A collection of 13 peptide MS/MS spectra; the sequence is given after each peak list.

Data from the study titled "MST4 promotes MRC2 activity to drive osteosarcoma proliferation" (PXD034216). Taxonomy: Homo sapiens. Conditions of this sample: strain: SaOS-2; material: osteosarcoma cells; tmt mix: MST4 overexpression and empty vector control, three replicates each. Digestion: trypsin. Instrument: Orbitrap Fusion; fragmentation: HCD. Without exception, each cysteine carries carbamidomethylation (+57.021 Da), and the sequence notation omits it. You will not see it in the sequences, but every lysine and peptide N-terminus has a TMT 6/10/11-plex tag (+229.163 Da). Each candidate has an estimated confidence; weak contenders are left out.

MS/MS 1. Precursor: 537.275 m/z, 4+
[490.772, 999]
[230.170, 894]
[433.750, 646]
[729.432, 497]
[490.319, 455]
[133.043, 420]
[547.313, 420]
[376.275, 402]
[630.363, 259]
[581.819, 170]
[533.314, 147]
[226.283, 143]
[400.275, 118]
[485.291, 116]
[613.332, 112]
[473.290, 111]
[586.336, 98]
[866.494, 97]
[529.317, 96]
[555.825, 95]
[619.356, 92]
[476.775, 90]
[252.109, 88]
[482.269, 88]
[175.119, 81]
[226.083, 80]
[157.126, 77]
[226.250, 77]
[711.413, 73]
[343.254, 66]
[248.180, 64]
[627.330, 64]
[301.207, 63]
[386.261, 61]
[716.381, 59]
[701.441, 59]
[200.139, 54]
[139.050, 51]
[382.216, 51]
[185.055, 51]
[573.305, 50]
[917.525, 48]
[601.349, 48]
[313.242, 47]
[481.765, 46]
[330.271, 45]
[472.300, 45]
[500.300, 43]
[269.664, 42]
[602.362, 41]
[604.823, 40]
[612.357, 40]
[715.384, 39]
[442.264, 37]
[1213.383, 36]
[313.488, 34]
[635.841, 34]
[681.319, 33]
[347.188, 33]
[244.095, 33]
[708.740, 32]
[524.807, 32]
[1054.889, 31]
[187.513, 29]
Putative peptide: AVETVHNLCCNENK
How sure: secure
Cleavages seen: 12 of 13
Species: Homo sapiens
Observed mass: 2145.071 Da
Assignments:
376.28 y1
490.32 y2
619.36 y3
301.21 b1
400.28 b2
529.32 b3
630.36 b4
729.43 b5
866.49 b6
433.75 b6++
490.77 b7++
547.31 b8++
627.33 b9++
473.29 y2-NH3
601.35 y3-H2O
716.38 y4-NH3
612.36 b4-H2O
481.77 b7-H2O++
701.44 a5
226.08 int NE-H2O
244.10 int NE
252.11 int HN
133.04 imm(C(cam))
230.17 whole tag

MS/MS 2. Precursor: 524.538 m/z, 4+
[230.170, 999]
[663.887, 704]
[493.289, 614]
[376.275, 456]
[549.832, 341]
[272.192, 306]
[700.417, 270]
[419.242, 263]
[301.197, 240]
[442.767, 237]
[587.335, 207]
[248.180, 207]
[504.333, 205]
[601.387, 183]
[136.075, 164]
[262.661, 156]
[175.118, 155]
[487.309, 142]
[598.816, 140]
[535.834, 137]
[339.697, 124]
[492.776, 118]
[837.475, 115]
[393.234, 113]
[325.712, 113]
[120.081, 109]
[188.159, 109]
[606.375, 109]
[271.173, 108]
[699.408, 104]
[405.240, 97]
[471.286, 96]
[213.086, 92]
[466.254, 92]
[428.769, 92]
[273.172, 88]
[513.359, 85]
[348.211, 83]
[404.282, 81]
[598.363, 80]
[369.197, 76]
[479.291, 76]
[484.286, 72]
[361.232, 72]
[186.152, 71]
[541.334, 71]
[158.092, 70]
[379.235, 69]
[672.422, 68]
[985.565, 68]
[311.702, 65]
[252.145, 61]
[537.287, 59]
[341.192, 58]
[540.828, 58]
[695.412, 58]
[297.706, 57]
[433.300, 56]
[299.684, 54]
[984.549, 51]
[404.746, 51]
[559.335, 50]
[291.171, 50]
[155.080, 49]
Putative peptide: TGAQIHFPDPSNPQK
How sure: secure
Cleavages seen: 8 of 14
Species: Homo sapiens
Observed mass: 2094.123 Da
Assignments:
376.28 y1
504.33 y2
601.39 y3
301.20 y3++
587.34 b4
700.42 b5
837.48 b6
419.24 b6++
984.55 b7
492.78 b7++
598.82 b9++
487.31 y2-NH3
559.34 a4
672.42 a5
120.08 imm(F)
230.17 whole tag

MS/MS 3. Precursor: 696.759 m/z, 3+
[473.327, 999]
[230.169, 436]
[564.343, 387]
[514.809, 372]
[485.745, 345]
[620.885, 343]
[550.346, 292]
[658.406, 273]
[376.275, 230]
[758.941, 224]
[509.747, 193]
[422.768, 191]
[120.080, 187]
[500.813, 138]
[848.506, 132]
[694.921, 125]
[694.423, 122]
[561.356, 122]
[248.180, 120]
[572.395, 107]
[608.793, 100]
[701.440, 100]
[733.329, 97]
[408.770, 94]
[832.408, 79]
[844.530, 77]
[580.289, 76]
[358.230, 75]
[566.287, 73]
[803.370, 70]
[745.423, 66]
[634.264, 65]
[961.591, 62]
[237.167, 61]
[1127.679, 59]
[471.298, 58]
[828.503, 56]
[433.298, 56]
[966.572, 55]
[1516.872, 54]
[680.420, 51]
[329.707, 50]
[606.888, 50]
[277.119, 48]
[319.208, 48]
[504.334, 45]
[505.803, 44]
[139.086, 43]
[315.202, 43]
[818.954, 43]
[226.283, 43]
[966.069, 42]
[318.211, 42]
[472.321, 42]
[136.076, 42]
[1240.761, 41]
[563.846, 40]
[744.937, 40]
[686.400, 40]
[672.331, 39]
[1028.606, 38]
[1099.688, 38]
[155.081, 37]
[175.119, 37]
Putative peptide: QKEPSVLFEVPK
How sure: secure
Cleavages seen: 10 of 11
Species: Homo sapiens
Observed mass: 2087.255 Da
Assignments:
376.28 y1
473.33 y2
237.17 y2++
572.40 y3
701.44 y4
848.51 y5
961.59 y6
358.23 b1
844.53 b3
422.77 b3++
471.30 b4++
1028.61 b5
514.81 b5++
1127.68 b6
564.34 b6++
1240.76 b7
620.89 b7++
694.42 b8++
1516.87 b9
758.94 b9++
505.80 b5-H2O++
1099.69 a6
277.12 int FE
120.08 imm(F)
230.17 whole tag
694.92 b8++ 13C

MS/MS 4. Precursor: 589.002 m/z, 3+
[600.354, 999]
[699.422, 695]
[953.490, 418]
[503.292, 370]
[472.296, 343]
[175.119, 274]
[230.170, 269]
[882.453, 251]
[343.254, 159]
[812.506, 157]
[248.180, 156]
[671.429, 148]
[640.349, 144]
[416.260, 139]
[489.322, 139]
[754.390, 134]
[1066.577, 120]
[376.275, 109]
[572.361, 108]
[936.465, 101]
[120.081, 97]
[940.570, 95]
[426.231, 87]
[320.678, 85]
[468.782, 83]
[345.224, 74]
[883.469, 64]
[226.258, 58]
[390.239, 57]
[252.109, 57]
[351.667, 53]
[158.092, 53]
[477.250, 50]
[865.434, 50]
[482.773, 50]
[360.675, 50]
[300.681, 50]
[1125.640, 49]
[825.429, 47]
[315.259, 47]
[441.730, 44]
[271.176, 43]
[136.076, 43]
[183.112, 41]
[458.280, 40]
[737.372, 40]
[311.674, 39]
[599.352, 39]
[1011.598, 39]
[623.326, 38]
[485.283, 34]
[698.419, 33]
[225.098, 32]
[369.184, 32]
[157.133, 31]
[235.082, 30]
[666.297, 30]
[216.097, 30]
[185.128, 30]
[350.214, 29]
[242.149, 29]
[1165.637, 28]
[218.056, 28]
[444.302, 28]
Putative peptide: LEQVIAGANHSGAIR
How sure: secure
Cleavages seen: 12 of 14
Species: Homo sapiens
Observed mass: 1763.984 Da
Assignments:
175.12 y1
416.26 y4
503.29 y5
640.35 y6
320.68 y6++
754.39 y7
825.43 y8
882.45 y9
441.73 y9++
953.49 y10
477.25 y10++
1066.58 y11
1165.64 y12
343.25 b1
472.30 b2
600.35 b3
699.42 b4
812.51 b5
940.57 b7
1011.60 b8
1125.64 b9
158.09 y1-NH3
271.18 y2-NH3
485.28 y5-H2O
623.33 y6-NH3
311.67 y6-H2O++
737.37 y7-NH3
369.18 y7-NH3++
865.43 y9-NH3
936.47 y10-NH3
315.26 a1
444.30 a2
572.36 a3
671.43 a4
157.13 int IA-CO
185.13 int IA
216.10 int SGA
225.10 int HS
242.15 int IAG
252.11 int NH
230.17 whole tag

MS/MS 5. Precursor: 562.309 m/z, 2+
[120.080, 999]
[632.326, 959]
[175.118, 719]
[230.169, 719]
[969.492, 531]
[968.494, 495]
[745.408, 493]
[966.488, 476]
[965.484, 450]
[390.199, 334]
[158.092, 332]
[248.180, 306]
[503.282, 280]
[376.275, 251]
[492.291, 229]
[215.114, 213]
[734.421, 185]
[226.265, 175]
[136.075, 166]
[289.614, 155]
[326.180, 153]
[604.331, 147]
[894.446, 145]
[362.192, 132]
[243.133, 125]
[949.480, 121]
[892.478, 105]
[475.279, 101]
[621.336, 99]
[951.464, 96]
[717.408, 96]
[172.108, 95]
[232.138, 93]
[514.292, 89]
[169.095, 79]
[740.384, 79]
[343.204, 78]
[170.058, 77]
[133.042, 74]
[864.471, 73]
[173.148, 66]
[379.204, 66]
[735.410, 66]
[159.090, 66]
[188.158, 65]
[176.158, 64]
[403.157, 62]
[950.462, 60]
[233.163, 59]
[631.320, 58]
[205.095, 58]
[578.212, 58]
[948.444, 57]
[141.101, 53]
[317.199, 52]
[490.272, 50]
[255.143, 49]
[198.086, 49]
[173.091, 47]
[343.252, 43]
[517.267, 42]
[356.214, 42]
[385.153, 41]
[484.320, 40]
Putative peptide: CLELFGR
How sure: secure
Cleavages seen: 6 of 6
Species: Homo sapiens
Observed mass: 1122.603 Da
Assignments:
175.12 y1
232.14 y2
379.20 y3
492.29 y4
621.34 y5
734.42 y6
390.20 b1
503.28 b2
632.33 b3
745.41 b4
892.48 b5
158.09 y1-NH3
215.11 y2-NH3
604.33 a3
205.10 int FG
243.13 int LE
356.21 int LEL
120.08 imm(F)
133.04 imm(C(cam))
230.17 whole tag

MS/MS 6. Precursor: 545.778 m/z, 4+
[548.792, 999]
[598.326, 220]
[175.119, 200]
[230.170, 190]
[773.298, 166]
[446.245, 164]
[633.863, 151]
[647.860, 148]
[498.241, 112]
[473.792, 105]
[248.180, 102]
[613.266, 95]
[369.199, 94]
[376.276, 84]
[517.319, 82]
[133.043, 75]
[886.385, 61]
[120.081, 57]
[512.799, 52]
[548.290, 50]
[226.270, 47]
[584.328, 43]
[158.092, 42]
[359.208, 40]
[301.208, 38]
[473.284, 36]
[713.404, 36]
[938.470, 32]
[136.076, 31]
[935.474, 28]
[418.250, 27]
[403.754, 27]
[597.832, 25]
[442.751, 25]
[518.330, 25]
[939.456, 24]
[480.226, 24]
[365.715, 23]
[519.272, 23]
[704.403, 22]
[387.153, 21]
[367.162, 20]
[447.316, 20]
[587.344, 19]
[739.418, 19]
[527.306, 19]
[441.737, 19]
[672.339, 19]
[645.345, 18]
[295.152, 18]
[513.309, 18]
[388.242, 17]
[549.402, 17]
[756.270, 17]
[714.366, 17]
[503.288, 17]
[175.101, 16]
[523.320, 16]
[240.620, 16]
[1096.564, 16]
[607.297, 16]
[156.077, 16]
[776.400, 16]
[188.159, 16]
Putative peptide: ALCRPGPDVVICDEGHR
How sure: secure
Cleavages seen: 11 of 16
Species: Homo sapiens
Observed mass: 2179.083 Da
Assignments:
175.12 y1
369.20 y3
498.24 y4
613.27 y5
773.30 y6
387.15 y6++
886.39 y7
301.21 b1
365.72 b4++
442.75 b6++
548.79 b8++
598.33 b9++
647.86 b10++
704.40 b11++
158.09 y1-NH3
295.15 y2-NH3
480.23 y4-H2O
240.62 y4-H2O++
756.27 y6-NH3
367.16 int PGPD
133.04 imm(C(cam))
230.17 whole tag

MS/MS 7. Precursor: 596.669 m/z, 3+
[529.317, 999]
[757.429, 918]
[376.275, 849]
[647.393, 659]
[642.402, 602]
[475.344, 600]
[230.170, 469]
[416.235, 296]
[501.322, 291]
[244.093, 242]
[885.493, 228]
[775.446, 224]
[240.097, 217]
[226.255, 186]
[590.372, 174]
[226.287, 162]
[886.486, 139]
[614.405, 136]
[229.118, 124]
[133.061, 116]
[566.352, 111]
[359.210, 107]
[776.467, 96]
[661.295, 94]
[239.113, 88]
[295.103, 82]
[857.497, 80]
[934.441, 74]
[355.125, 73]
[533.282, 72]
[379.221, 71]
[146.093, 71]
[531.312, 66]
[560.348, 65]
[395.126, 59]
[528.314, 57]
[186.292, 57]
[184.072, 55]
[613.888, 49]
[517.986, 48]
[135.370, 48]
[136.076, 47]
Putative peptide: EGLLDQQQGDVK
How sure: secure
Cleavages seen: 11 of 11
Species: Homo sapiens
Observed mass: 1786.985 Da
Assignments:
376.28 y1
475.34 y2
590.37 y3
647.39 y4
775.45 y5
359.21 b1
416.24 b2
529.32 b3
642.40 b4
757.43 b5
885.49 b6
379.22 y5-H2O++
886.49 y6-NH3
501.32 a3
614.41 a4
857.50 a6
229.12 int LD
244.09 int DQ
230.17 whole tag

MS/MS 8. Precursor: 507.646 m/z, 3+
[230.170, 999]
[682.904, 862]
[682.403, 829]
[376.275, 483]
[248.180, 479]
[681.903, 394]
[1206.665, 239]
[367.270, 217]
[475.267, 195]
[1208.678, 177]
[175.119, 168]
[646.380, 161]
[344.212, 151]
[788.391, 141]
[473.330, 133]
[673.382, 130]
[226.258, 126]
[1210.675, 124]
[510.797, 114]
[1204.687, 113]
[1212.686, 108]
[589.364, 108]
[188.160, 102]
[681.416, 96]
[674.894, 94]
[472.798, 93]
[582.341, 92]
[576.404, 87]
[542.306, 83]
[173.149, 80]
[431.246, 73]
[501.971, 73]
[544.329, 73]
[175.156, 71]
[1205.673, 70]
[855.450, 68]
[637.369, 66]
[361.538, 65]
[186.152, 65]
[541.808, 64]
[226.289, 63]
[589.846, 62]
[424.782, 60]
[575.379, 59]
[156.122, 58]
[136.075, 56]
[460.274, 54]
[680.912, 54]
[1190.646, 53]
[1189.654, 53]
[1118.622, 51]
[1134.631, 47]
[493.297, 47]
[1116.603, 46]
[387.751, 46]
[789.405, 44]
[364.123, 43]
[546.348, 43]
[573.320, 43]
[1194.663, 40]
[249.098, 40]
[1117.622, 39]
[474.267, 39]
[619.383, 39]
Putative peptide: NSLEDKK
How sure: secure
Cleavages seen: 6 of 6
Species: Homo sapiens
Observed mass: 1519.916 Da
Assignments:
376.28 y1
367.27 y2++
424.78 y3++
589.36 y6++
344.21 b1
431.25 b2
544.33 b3
673.38 b4
788.39 b5
501.97 precursor-NH3+++
230.17 whole tag

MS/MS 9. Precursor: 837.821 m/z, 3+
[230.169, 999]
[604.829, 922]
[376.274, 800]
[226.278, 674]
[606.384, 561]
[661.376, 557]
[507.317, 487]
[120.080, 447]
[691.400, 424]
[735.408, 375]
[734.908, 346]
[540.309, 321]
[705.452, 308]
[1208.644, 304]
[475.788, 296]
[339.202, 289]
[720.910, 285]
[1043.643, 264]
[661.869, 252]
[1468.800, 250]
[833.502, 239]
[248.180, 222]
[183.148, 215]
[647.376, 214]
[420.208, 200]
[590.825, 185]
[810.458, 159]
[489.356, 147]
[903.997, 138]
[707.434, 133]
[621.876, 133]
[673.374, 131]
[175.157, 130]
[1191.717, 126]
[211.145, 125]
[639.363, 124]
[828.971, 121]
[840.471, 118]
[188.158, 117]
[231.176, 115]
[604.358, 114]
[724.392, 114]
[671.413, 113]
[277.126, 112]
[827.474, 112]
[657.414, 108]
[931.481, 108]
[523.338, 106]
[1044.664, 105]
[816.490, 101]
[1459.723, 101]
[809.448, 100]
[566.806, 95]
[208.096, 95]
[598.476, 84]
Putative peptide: TFKDEELFPLQVVMK
How sure: secure
Cleavages seen: 10 of 14
Species: Homo sapiens
Observed mass: 2510.441 Da
Assignments:
376.27 y1
507.32 y2
606.38 y3
705.45 y4
833.50 y5
1043.64 y7
475.79 b4++
540.31 b5++
1208.64 b6
604.83 b6++
661.38 b7++
1468.80 b8
734.91 b8++
904.00 b11++
816.49 y5-NH3
183.15 int PL-CO
211.15 int PL
339.20 int PLQ
120.08 imm(F)
230.17 whole tag
735.41 b8++ 13C

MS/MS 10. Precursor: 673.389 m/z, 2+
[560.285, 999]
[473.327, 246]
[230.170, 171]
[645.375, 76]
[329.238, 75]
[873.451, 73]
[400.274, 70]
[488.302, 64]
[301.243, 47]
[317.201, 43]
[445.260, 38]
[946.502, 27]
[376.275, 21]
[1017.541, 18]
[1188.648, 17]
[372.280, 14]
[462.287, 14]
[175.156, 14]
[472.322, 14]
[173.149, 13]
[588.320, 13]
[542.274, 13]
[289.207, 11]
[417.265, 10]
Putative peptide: VAPSSSDPK
How sure: secure
Cleavages seen: 4 of 8
Species: Homo sapiens
Observed mass: 1344.763 Da
Assignments:
376.28 y1
473.33 y2
946.50 y7
1017.54 y8
329.24 b1
400.27 b2
873.45 b7
301.24 a1
372.28 a2
230.17 whole tag

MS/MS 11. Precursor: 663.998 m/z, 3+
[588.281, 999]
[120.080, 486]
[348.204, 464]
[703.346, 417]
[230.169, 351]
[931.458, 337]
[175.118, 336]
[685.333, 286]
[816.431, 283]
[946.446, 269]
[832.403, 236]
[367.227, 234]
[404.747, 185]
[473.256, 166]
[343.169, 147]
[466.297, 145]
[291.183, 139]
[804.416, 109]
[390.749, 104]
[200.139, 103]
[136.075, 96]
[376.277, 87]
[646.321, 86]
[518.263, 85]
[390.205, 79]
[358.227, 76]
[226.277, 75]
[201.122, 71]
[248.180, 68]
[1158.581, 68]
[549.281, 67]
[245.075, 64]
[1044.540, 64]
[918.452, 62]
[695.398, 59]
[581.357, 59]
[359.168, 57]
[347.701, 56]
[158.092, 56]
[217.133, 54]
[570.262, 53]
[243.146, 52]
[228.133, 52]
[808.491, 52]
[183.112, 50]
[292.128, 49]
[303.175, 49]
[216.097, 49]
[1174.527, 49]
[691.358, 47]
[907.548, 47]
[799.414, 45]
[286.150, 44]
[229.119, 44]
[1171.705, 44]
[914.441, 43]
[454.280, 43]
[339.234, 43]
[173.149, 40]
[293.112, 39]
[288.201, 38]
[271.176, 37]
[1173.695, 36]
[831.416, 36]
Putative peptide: QDDPFNIDLGQQSQR
How sure: secure
Cleavages seen: 14 of 14
Species: Homo sapiens
Observed mass: 1988.972 Da
Assignments:
175.12 y1
303.18 y2
390.21 y3
518.26 y4
646.32 y5
703.35 y6
816.43 y7
931.46 y8
1044.54 y9
1158.58 y10
358.23 b1
473.26 b2
588.28 b3
685.33 b4
832.40 b5
946.45 b6
158.09 y1-NH3
286.15 y2-NH3
343.17 y6-H2O++
799.41 y7-NH3
914.44 y8-NH3
570.26 b3-H2O
918.45 a6
200.14 int NI-CO
201.12 int ID-CO
216.10 int QS
228.13 int NI
229.12 int ID
359.17 int PFN
120.08 imm(F)
230.17 whole tag

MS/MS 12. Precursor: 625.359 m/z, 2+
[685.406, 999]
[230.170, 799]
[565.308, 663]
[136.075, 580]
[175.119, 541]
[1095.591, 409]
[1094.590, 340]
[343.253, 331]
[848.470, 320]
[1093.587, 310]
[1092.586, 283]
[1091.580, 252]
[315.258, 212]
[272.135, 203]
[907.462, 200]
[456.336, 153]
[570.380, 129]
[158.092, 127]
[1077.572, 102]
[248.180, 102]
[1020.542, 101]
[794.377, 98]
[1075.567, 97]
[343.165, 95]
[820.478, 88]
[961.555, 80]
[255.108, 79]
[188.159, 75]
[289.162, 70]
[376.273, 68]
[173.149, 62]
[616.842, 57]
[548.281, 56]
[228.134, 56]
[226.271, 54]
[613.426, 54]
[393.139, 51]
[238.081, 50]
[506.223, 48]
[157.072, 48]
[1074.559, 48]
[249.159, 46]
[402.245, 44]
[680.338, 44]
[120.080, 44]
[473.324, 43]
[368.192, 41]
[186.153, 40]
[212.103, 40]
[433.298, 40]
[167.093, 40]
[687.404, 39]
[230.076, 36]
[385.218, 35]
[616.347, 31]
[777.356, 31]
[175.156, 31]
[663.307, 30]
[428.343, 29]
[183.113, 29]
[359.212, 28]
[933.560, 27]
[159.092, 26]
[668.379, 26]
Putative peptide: LLNDYLNR
How sure: secure
Cleavages seen: 7 of 7
Species: Homo sapiens
Observed mass: 1248.703 Da
Assignments:
175.12 y1
289.16 y2
402.25 y3
565.31 y4
680.34 y5
794.38 y6
907.46 y7
343.25 b1
456.34 b2
570.38 b3
685.41 b4
848.47 b5
961.56 b6
158.09 y1-NH3
272.14 y2-NH3
385.22 y3-NH3
548.28 y4-NH3
663.31 y5-NH3
777.36 y6-NH3
668.38 b4-NH3
315.26 a1
428.34 a2
820.48 a5
933.56 a6
616.35 precursor-H2O++
616.84 precursor-NH3++
228.13 int LN
230.08 int ND
393.14 int NDY
506.22 int LNDY
136.08 imm(Y)
230.17 whole tag

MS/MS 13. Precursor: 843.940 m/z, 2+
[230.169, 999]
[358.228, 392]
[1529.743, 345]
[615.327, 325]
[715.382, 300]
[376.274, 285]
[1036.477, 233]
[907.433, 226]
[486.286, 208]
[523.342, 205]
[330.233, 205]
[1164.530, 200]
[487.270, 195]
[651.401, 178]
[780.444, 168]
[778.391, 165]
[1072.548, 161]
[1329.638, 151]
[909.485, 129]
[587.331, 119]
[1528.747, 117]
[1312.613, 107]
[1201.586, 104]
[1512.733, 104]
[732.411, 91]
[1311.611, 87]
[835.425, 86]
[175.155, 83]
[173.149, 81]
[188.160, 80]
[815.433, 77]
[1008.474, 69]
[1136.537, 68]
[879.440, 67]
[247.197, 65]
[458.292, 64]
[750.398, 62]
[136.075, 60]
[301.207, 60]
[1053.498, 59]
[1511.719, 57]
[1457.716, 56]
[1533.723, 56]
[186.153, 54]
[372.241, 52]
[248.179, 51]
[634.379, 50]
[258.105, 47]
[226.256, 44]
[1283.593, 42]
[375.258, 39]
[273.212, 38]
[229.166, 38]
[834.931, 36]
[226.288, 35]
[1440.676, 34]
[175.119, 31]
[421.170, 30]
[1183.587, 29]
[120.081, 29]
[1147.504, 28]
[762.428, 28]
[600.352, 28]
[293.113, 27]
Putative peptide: QQEYEEQFK
How sure: secure
Cleavages seen: 8 of 8
Species: Homo sapiens
Observed mass: 1685.865 Da
Assignments:
376.27 y1
523.34 y2
651.40 y3
780.44 y4
909.49 y5
1072.55 y6
1201.59 y7
1329.64 y8
358.23 b1
486.29 b2
615.33 b3
778.39 b4
907.43 b5
1036.48 b6
1164.53 b7
1311.61 b8
634.38 y3-NH3
762.43 y4-H2O
1183.59 y7-H2O
1312.61 y8-NH3
1147.50 b7-NH3
330.23 a1
458.29 a2
587.33 a3
750.40 a4
879.44 a5
1008.47 a6
1136.54 a7
834.93 precursor-H2O++
835.43 precursor-NH3++
258.11 int QE
293.11 int EY
421.17 int QEY
120.08 imm(F)
136.08 imm(Y)
230.17 whole tag